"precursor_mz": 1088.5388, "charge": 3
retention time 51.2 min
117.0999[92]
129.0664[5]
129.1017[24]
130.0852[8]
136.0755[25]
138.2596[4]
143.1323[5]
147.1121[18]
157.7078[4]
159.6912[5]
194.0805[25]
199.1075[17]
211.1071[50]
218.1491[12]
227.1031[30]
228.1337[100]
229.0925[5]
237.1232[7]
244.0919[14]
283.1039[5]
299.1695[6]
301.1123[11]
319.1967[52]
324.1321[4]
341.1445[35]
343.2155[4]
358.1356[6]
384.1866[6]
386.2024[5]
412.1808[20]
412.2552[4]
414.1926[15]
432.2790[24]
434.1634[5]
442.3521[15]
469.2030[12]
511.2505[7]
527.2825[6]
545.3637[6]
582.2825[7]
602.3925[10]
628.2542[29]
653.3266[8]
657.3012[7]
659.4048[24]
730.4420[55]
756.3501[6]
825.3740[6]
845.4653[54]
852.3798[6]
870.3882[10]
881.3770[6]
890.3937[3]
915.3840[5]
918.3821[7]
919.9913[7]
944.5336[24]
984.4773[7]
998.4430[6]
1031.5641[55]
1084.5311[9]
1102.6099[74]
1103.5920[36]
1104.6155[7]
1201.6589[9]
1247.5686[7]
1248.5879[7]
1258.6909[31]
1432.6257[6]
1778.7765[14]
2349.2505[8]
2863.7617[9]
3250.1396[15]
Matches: {"VQPENATDKNLTYSSNNEGVASVDAGGLITAK": 0.90}
Elemental formula: C137H223N39O53 | Theoretical neutral mass: 3262.5953 Da | Intensity explained: 67% | Backbone bonds with an ion: 15 of 31 | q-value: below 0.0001 | From protein: BIG2 domain-containing protein (HMPREF9195_00010, A0AA87TFW0) | Measured neutral mass: 3262.595 Da | Residues whose order the peaks leave open: V1-Q2, P3-E18
Marked peaks: AG internal (129.0664), y1-H2O (129.1017), y1-NH3 (130.0852), immonium Y (136.0755), y1 (147.1121), PE-CO internal (199.1075), b2-NH3 (211.1071), y2 (218.1491), PE internal (227.1031), b2 (228.1337), NN internal (229.0925), EN internal (244.0919), NEG-H2O internal (283.1039), AGGL internal (299.1695), NEG internal (301.1123), y3 (319.1967), PEN internal (341.1445), NNE internal (358.1356), PENA internal (412.1808), y4 (432.2790), QPEN internal (469.2030), y5 (545.3637), y6 (602.3925), PENATD internal (628.2542), y7 (659.4048), y8 (730.4420), y9 (845.4653), y10 (944.5336), y11 (1031.5641), y12 (1102.6099), y13 (1201.6589), y14 (1258.6909)

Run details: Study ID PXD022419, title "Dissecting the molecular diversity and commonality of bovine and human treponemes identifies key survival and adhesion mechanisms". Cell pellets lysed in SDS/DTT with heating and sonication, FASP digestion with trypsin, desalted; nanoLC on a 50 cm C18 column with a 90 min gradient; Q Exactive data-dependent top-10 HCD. Recorded for this sample: material: cell pellet. The proteins had been digested by trypsin. Instrument of acquisition: Q Exactive.